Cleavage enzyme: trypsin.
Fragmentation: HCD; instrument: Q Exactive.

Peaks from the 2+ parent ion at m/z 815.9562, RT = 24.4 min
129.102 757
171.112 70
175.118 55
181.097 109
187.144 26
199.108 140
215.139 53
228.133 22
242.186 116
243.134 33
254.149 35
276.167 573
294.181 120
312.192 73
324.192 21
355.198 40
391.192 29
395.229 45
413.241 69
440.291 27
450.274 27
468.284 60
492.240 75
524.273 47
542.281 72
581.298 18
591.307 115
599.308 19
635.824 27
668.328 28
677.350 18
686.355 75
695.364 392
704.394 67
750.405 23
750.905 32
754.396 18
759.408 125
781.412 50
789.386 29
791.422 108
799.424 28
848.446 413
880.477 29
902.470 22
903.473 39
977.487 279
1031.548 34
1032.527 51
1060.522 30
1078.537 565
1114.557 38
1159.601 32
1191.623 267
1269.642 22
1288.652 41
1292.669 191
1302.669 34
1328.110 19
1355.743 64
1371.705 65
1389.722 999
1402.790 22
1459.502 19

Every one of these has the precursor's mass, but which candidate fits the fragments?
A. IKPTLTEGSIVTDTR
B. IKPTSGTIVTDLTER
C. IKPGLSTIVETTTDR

A
Per candidate, the matched b and y ions number 18 for A, 8 for B and 8 for C.

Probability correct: 0.99
Peak identities: int PT-CO (171.11); y1 (175.12); int PT-H2O (181.10); int TL-CO (187.14); int PT (199.11); int TL (215.14); b2 (242.19); y2 (276.17); int PTL-H2O (294.18); int PTL (312.19); y3 (391.19); int PTLT (413.24); b4 (440.29); y4 (492.24); int PTLTE (542.28); y5 (591.31); y13-H2O++ (686.36); y13++ (695.36); y6 (704.39); y14-H2O++ (750.41); y14-NH3++ (750.91); y14++ (759.41); y7 (791.42); y8 (848.45); y9 (977.49); y10-H2O (1060.52); y10 (1078.54); y11 (1191.62); y12 (1292.67); b13 (1355.74); y13-H2O (1371.71); y13 (1389.72)